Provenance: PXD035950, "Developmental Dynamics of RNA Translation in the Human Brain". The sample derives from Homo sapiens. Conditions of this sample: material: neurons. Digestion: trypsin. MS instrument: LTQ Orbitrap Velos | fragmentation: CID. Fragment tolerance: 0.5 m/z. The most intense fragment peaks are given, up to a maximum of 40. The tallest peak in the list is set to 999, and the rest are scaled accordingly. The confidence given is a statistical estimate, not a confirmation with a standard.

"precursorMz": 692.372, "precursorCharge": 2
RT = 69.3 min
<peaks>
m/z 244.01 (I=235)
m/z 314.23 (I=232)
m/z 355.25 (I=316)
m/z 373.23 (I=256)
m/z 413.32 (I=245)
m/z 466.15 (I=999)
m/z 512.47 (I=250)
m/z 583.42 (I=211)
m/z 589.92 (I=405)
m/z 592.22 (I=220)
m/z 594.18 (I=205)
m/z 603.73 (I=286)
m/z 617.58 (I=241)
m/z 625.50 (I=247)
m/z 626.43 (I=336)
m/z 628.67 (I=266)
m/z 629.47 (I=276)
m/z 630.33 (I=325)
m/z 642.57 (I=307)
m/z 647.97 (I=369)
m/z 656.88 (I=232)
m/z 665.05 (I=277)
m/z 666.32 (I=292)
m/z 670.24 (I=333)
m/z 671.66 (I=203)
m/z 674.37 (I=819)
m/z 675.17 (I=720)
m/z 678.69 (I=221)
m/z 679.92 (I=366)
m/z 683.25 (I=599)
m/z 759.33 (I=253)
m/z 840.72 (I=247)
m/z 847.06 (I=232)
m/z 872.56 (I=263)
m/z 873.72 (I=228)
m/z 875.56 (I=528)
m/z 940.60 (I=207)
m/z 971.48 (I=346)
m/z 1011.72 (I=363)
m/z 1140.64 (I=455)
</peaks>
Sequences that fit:
1) AELVVIEDAAEPK [almost certain, 99%]
Monoisotopic mass: 1382.7293 Da
Backbone bonds with an ion: 9 of 12
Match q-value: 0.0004
Protein's organism: Homo sapiens
Observed mass: 1382.729 Da
Residues the ladder does not order: E2-L3, D8-A9, P12-K13
Peak identities: {"244.01": "y_2", "314.23": "b_3", "373.23": "y_3", "413.32": "b_4", "512.47": "b_5", "583.42": "y_11-H2O 2+", "625.50": "b_6", "630.33": "y_6", "656.88": "y_12 2+", "683.25": "prec-H2O 2+", "759.33": "y_7", "872.56": "y_8", "940.60": "b_9", "971.48": "y_9", "1011.72": "b_10", "1140.64": "b_11"}